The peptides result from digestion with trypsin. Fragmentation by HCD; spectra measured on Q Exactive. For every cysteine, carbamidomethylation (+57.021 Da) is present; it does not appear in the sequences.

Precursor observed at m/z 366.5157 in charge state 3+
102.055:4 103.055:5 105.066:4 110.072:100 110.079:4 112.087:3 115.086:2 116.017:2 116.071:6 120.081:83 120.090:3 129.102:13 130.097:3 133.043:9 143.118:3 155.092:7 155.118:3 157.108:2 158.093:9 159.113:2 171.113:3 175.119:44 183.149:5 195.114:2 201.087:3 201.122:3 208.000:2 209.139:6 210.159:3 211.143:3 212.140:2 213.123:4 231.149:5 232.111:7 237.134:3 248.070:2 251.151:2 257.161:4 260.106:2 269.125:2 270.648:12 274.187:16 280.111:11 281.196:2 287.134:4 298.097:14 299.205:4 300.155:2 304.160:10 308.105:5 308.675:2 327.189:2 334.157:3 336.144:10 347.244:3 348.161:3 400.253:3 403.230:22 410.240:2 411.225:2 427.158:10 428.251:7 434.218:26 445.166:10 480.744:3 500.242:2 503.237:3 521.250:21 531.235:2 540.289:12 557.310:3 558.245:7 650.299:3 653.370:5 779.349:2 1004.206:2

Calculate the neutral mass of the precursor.
1096.525 Da [(m/z − 1.00728) × 3].

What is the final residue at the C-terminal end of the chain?
R, that is, arginine.

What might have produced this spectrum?
HCFLHVER
Confidence: 99%

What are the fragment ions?
102.055 = immonium E, 110.072 = immonium H, 112.087 = immonium R-NH3, 120.081 = immonium F, 133.043 = immonium C(cam), 157.108 = y1-H2O, 158.093 = y1-NH3, 175.119 = y1, 209.139 = internal-HV-CO, 237.134 = internal-HV, 251.151 = internal-LH, 270.648 = y4^2+, 280.111 = internal-CF-CO, 287.134 = y2-NH3, 298.097 = b2, 304.160 = y2, 308.105 = internal-CF, 327.189 = y5^2+, 348.161 = b5^2+, 403.230 = y3, 427.158 = b3-H2O, 445.166 = b3, 480.744 = y7^2+, 540.289 = y4, 558.245 = b4, 653.370 = y5